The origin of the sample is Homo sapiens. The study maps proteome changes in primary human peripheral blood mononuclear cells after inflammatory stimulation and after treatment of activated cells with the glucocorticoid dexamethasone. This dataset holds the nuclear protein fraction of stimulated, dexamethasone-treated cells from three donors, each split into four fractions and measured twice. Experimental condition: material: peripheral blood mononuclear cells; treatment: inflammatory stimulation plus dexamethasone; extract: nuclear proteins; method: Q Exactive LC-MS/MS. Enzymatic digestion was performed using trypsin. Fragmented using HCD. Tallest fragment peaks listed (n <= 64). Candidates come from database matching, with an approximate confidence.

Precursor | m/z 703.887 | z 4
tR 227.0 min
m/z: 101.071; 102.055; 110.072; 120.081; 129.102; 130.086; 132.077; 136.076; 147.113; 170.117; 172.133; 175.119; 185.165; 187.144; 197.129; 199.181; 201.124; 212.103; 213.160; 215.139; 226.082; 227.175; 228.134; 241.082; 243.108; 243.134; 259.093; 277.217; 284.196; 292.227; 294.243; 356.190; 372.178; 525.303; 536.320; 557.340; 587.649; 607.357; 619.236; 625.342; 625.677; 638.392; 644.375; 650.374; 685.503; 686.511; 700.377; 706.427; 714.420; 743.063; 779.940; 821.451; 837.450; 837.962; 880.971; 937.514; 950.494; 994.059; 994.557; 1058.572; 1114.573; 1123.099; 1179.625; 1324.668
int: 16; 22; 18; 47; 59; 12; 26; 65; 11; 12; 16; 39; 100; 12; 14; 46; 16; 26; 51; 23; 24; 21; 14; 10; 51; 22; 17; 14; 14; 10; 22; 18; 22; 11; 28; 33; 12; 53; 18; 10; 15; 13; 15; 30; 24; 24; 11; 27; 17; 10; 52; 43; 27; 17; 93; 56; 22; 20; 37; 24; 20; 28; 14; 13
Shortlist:
* VLNQLEELLSDMKADVTRLPATLSR	0.99
Molecular formula: C121H210N34O40S; Calculated mass: 2811.5164 Da; Explained intensity: 45%; Protein match: Chromodomain-helicase-DNA-binding protein 3 (CHD3, Q12873); Protein positions: 1864-1888; Organism: Homo sapiens; Neutral mass: 2811.519 Da
Annotated peaks:
185.165,a2
880.971,y16++
937.514,y17++
779.940,y14++
213.160,b2
175.119,y1
994.557,y18++ iso1
557.340,y10++
650.374,y12++
1123.099,y20++
837.450,y15++
1058.572,y19++
950.494,b17++
372.178,int(LEE)
102.055,Imm-E
1114.573,y20-NH3++
994.059,y18++
714.420,y13++
101.071,Imm-Q
625.677,y17+++ iso1
644.375,y6
1179.625,y21++
587.649,y16+++
625.342,y17+++